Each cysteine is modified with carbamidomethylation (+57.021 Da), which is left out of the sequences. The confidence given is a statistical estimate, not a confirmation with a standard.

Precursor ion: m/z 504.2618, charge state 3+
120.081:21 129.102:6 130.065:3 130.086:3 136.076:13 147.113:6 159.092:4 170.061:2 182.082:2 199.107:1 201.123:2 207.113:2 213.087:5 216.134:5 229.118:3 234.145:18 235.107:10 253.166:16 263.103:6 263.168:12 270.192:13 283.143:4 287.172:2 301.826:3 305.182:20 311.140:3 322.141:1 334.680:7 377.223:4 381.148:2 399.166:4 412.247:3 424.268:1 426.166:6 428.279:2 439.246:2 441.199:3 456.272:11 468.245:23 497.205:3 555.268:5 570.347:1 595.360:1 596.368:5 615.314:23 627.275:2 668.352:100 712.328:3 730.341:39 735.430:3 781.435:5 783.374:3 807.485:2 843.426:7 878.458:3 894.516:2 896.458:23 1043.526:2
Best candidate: LRWPDIDFYASK (confidence 99%)
PTMs: none; Elemental formula: C72H103N17O19; Theoretical neutral mass: 1509.7616 Da; Explained intensity: 89%; Backbone bonds with an ion: 9 of 11; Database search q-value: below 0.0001; Protein: Helicase-like protein (SMACR_05247, A0A8S8ZWK9); Position in protein: 401-412; Order not shown by the fragments: L1-R2, P4-D5
Fragment annotation:
120.081 21 F immonium
129.102 6 y1-H2O
130.065 3 ?
130.086 3 y1-NH3
136.076 13 Y immonium
147.113 6 y1
159.092 4 W immonium
170.061 2 ?
182.082 2 ?
199.107 1 ?
201.123 2 int. DI-CO
207.113 2 int. YA-CO
213.087 5 int. PD
216.134 5 y2-H2O
229.118 3 int. DI
234.145 18 y2
235.107 10 int. YA
253.166 16 b2-NH3
263.103 6 int. DF
263.168 12 ?
270.192 13 b2
283.143 4 int. FY-CO
287.172 2 y3-H2O
301.826 3 ?
305.182 20 y3
311.140 3 int. FY
322.141 1 int. YAS
334.680 7 b5++
377.223 4 ?
381.148 2 ?
399.166 4 int. WPD
412.247 3 ?
424.268 1 ?
426.166 6 int. DFY
428.279 2 a3
439.246 2 b3-NH3
441.199 3 int. PDID
456.272 11 b3
468.245 23 y4
497.205 3 int. DFYA
555.268 5 int. RWPD
570.347 1 ?
595.360 1 ?
596.368 5 ?
615.314 23 y5
627.275 2 ?
668.352 100 b5
712.328 3 y6-H2O
730.341 39 y6
735.430 3 ?
781.435 5 b6
783.374 3 ?
807.485 2 ?
843.426 7 y7
878.458 3 b7-H2O
894.516 2 ?
896.458 23 b7
1043.526 2 b8

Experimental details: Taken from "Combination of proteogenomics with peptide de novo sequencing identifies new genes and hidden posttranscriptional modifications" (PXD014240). The sample was obtained from Sordaria macrospora. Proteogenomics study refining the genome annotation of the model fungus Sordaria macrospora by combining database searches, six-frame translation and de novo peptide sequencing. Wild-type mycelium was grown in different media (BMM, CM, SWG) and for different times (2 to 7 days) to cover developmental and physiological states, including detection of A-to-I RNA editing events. Sample conditions: strain: R19027 (wild type); genotype: wild type; genome: PRJNA391581; material: mycelium; time: 7 days; medium: BMM liquid medium; method: trypsin digestion, pH 8. The digestion used trypsin.